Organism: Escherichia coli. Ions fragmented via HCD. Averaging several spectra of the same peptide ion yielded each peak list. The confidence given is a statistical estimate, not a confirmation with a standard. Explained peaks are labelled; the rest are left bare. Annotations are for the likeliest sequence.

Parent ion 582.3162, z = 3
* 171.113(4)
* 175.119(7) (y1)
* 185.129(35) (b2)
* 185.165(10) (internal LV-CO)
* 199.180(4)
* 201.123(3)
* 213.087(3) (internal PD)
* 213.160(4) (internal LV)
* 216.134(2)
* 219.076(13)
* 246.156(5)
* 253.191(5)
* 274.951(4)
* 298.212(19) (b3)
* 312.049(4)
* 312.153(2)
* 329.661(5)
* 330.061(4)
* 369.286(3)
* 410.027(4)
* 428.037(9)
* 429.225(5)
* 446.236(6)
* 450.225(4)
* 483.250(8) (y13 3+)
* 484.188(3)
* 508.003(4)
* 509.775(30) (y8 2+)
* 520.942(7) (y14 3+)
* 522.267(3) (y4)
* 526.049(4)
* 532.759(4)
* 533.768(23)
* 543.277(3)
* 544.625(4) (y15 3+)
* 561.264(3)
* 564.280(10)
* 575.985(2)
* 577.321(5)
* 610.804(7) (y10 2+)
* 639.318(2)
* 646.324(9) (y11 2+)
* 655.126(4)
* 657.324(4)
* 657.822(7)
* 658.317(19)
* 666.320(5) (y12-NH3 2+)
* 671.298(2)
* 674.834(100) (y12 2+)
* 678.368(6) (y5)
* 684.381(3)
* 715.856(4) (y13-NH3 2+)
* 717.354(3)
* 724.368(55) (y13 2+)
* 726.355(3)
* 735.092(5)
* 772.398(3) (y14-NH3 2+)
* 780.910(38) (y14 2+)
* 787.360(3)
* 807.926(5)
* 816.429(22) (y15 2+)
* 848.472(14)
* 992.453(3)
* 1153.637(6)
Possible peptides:
  IALVGASDKPDRPSYR, probability 0.99
Explained intensity: 62% | Bond coverage: 10 of 15 | From protein: Uncharacterized protein YccU (yccU, P75874) | Species: Escherichia coli | Order taken from the database: S7-D8, K9-D11, P13-Y15